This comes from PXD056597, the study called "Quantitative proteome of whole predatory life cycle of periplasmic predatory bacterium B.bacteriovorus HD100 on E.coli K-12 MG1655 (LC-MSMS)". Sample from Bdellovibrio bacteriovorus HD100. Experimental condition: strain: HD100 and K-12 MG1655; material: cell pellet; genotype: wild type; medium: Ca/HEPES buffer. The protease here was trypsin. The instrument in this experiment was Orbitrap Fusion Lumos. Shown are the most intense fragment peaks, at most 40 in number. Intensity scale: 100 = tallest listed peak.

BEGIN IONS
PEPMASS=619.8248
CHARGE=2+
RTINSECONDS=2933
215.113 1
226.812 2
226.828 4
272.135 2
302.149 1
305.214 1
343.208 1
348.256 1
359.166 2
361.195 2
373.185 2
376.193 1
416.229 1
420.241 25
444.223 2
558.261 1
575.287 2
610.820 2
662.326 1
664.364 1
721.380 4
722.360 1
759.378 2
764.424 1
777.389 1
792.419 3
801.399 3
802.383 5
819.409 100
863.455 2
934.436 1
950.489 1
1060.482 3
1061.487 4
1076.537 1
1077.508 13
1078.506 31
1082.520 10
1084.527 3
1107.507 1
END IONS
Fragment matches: 215.113 (y2-NH3), 272.135 (y3-NH3), 302.149 (PFG internal), 305.214 (whole tag), 359.166 (y4-NH3), 373.185 (PFGA internal), 376.193 (y4), 420.241 (b1), 444.223 (PFGAA internal), 558.261 (y7-NH3), 575.287 (y7), 610.820 (parent-H2O 2+), 664.364 (b3), 721.380 (b4), 722.360 (y8), 764.424 (a5), 792.419 (b5), 801.399 (y9-H2O), 802.383 (y9-NH3), 819.409 (y9), 863.455 (b6), 950.489 (b7)
Leading candidate: [TMTpro]-DPFGAASGGR
Probability: 99%
Mods: a TMTpro tag on the N-terminus
Formula: C47[13C]7H84N14[15N]2O17
Backbone bonds with an ion: 7 of 9
From protein: 2-dehydro-3-deoxyphosphooctonate aldolase (kdsA, P61653)
Location: 212-221
Species: Bdellovibrio bacteriovorus
Neutral mass: 1237.635 Da
Order not shown by the fragments: G8-R10